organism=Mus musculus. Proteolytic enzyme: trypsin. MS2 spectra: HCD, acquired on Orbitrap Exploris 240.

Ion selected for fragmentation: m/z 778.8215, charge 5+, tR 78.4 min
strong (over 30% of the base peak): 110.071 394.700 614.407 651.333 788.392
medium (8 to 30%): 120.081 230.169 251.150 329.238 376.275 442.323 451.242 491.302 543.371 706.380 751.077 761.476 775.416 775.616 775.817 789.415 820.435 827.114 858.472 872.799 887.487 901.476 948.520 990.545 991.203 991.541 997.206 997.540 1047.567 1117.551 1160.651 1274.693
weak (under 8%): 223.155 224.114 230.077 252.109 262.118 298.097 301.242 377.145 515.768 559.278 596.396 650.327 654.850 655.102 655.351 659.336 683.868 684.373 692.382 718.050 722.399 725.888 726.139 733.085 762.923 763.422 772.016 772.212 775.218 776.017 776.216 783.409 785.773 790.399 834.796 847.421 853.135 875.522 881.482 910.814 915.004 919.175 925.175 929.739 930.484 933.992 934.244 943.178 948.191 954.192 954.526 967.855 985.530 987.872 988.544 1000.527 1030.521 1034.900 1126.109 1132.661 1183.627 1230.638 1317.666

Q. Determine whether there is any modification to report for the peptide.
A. Yes, this peptide has a TMT 6/10/11-plex tag on the N-terminus, a TMT 6/10/11-plex tag on K16, carbamidomethylation on C27 and a TMT 6/10/11-plex tag on K29.

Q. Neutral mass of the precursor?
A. By the relation M = (m/z − 1.00728) × 5, M is 3889.071 Da.

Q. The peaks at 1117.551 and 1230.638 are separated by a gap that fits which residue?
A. Peak-to-peak difference 113.087; matches leucine or isoleucine (L/I), residue mass 113.084.

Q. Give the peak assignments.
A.
| m/z | ion |
|---|---|
| 110.071 | immonium H |
| 120.081 | immonium F |
| 223.155 | int. HL-28 |
| 224.114 | int. NH-28 |
| 230.077 | int. ND |
| 230.169 | intact tag |
| 251.150 | int. HL |
| 252.109 | int. NH |
| 262.118 | int. FN |
| 298.097 | int. HC(cam) |
| 301.242 | a1 |
| 329.238 | b1 |
| 376.275 | y1 |
| 377.145 | int. FND |
| 394.700 | y4^2+ |
| 442.323 | b2 |
| 451.242 | y5^2+ |
| 491.302 | y2 |
| 515.768 | y6^2+ |
| 543.371 | b3 |
| 559.278 | y7^2+ |
| 596.396 | b4-18 |
| 614.407 | b4 |
| 650.327 | y9-18^2+ |
| 651.333 | y3 |
| 659.336 | y9^2+ |
| 684.373 | y14^3+ |
| 706.380 | b11^2+ |
| 733.085 | b16^3+ |
| 751.077 | y16^3+ |
| 761.476 | b5 |
| 762.923 | b12^2+ |
| 763.422 | b12^2+ iso1 |
| 775.218 | prec-18^5+ |
| 775.416 | prec-17^5+ |
| 775.616 | prec-17^5+ iso1 |
| 775.817 | prec-17^5+ iso2 |
| 776.017 | prec-17^5+ iso3 |
| 785.773 | b18^3+ |
| 788.392 | y4 |
| 789.415 | y17^3+ |
| 820.435 | b13^2+ |
| 827.114 | y18^3+ |
| 834.796 | b19^3+ |
| 847.421 | y13^2+ |
| 858.472 | b20^3+ |
| 872.799 | y19^3+ |
| 875.522 | b6 |
| 887.487 | b21^3+ |
| 901.476 | y5 |
| 910.814 | y20^3+ |
| 925.175 | b22^3+ |
| 954.192 | b23^3+ |
| 954.526 | b23^3+ iso1 |
| 990.545 | b7 |
| 991.541 | b7 iso1 |
| 997.206 | b24^3+ |
| 997.540 | b24^3+ iso1 |
| 1030.521 | y6 |
| 1034.900 | b25^3+ |
| 1047.567 | b8 |
| 1117.551 | y7 |
| 1126.109 | y16^2+ |
| 1132.661 | a9 |
| 1160.651 | b9 |
| 1183.627 | y17^2+ |
| 1230.638 | y8 |
| 1274.693 | b10 |
| 1317.666 | y9 |

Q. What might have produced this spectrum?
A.
* (tmt)-VITAFNDGLNHLDSLK(tmt)GTFASLSELHC(cam)DK(tmt), near certain

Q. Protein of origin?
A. Hemoglobin subunit beta-1 (Hbb-b1, P02088), residues 68 to 96; it is shared, with other genes numbering 2.

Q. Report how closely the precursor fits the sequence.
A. The theoretical m/z is 778.8203, which gives an error of +1.5 ppm.